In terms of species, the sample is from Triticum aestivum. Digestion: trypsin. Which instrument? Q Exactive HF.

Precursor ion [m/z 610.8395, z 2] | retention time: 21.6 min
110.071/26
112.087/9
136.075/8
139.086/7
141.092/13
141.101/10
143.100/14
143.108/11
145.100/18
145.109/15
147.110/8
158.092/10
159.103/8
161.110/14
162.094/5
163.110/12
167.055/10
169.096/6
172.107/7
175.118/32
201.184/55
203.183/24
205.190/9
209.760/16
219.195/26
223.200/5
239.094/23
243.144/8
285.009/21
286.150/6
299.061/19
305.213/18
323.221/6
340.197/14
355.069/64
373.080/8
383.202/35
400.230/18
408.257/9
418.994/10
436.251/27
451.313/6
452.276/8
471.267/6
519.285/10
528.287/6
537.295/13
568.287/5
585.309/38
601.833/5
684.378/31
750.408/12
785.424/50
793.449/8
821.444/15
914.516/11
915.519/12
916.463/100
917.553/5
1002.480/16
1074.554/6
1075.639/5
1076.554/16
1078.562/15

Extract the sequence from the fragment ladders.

A precursor at m/z 610.8395 with charge 2+ means a neutral mass of 1219.664 Da.

y-ion series, C-terminus onward, starting at 19.018 (water plus a proton):
y1 175.118: +156.100 = R
y ion 400.230: +225.112 = a gap that fits P + Q (order open)
y ion 471.267: +71.037 = A
y ion 528.287: +57.020 = G
y ion 585.309: +57.022 = G
y ion 684.378: +99.069 = V
y ion 785.424: +101.046 = T
From the final y ion to the full peptide (MH+): 435.25 = M with the terminal +304.21

Start at 1.007 (a proton) and follow the b series from the N-terminus:
b1 436.251: +435.244 = M with the terminal +304.21
b2 537.295: +101.044 = T
b ion 750.408: +213.113 = a gap that fits G + R, or N + V (order open)
b ion 821.444: +71.036 = A

What the steps support is (+304.21)-MTVGGA[225.112 Da]R; they leave the rest open.

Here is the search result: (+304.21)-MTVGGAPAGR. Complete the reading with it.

PAG accounts for the 225.112 gap (calc. 225.111).
The whole peptide comes to 1219.665 Da, against 1219.664 measured.

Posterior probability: 99%
What each peak is: {"y(1)+": 175.12, "y(4)+": 400.23, "y(5)+": 471.27, "y(6)+": 528.29, "y(7)+": 585.31, "y(8)+": 684.38, "y(9)+": 785.42, "b(1)+": 436.25, "b(2)+": 537.30, "b(5)+": 750.41, "b(6)+": 821.44, "y(1)-NH3+": 158.09, "y(3)-NH3+": 286.15, "y(4)-NH3+": 383.20, "y(7)-NH3+": 568.29, "b(2)-H2O+": 519.29, "a(1)+": 408.26, "a(6)+": 793.45, "precursor-H2O++": 601.83, "imm(R-NH3)": 112.09, "whole tag": 305.21}